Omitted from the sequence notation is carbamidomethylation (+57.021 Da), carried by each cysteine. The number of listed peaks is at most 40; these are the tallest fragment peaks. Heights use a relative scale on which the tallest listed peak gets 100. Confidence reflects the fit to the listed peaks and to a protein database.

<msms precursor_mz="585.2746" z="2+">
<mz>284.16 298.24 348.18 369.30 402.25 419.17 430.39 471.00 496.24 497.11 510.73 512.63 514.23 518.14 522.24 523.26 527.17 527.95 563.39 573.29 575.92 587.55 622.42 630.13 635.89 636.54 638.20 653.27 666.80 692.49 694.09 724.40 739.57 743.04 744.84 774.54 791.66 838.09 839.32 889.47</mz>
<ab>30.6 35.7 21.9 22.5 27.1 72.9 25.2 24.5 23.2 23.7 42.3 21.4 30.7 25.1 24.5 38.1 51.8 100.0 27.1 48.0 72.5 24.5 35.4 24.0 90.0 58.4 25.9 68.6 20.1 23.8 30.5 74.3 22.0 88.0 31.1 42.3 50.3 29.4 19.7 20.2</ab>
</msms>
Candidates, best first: {"S[+79.9663]IDELIASNK": "99%"}
Formula: C46H81N12O21P | Calculated monoisotopic mass: 1168.5377 Da | Error: -2.6 ppm | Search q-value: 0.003 | Observed mass: 1168.535 Da | Order not fixed by the main ion series: S1-I2, E4-L5, S8-K10
Marked peaks:
  724.40 b7-H3PO4+
  419.17 y4+
  575.92 prec-H2O++
  653.27 b6-H3PO4+
  774.54 y7+
  298.24 b3-H3PO4+
  402.25 y4-NH3+
  638.20 b5+
  497.11 a4+
  348.18 y3+
  889.47 y8+

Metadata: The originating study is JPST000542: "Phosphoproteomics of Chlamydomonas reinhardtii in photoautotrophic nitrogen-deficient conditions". Conditions of this sample: organism: Chlamydomonas reinhardtii; material: cells; medium: photoautotrophic, nitrogen-deficient, air with 5% CO2. Protein cleavage by trypsin. MS instrument: LTQ Orbitrap. Fragment masses are of low resolution, good to about 0.5 m/z.